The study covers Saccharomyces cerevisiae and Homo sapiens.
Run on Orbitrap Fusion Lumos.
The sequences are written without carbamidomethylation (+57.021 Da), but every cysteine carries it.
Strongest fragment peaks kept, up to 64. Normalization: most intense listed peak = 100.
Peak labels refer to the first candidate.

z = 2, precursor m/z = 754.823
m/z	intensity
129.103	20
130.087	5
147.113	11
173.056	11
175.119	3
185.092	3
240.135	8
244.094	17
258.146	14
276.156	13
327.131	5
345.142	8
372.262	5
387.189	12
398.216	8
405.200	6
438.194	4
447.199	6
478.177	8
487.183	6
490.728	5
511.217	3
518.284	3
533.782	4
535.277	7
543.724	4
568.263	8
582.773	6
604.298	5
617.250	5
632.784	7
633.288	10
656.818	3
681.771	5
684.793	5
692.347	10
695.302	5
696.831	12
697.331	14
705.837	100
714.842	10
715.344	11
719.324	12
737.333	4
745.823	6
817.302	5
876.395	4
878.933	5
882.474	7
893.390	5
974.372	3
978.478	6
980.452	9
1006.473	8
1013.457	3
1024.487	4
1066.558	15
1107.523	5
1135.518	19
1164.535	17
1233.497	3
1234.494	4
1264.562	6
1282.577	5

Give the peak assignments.
y1 +K 147.113
y2 +E 276.156
y3 +E 405.200
y4 +L 518.284
y6 +SS 692.347
y8 +S[+79.9663]D 974.372
b3 +[+42.0106]-AQR 398.216
b4 +H 535.277
b6 +S[+79.9663]D 817.302
b10 1233.497
b10++ 617.250
b11++ +E 681.771
y1-H2O 129.103
y1-NH3 130.087
y2-H2O 258.146
y3-H2O 387.189
y8-H3PO4 876.395
y9-H3PO4 1013.457
b5-H3PO4 604.298
b6-H3PO4 719.324
b8-H3PO4 893.390
b8-H3PO4++ 447.199
b8-H2O++ 487.183
b9-H3PO4 1006.473
b9-H2O++ 543.724
b10-H3PO4 1135.518
b10-H3PO4++ 568.263
b11-H3PO4 1264.562
b11-H3PO4++ 632.784
precursor-H3PO4++ 705.837
precursor-H2O++ 745.823
b11-H3PO4++ isotope 633.288
b10 isotope 1234.494

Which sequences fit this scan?
* [+42.0106]-AQRHS[+79.9663]DSSLEEK: 95%

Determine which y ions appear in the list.
y1, y2, y3, y4, y6 and y8.

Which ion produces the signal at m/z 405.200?
The peak at m/z 405.200 belongs to y3, i.e. the last 3 residues (EEK), charge 1+.

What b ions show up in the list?
b3, b4, b6, b10 and b11.

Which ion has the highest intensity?
Identity of m/z 705.837: precursor-H3PO4++ - the whole peptide after loss of phosphoric acid.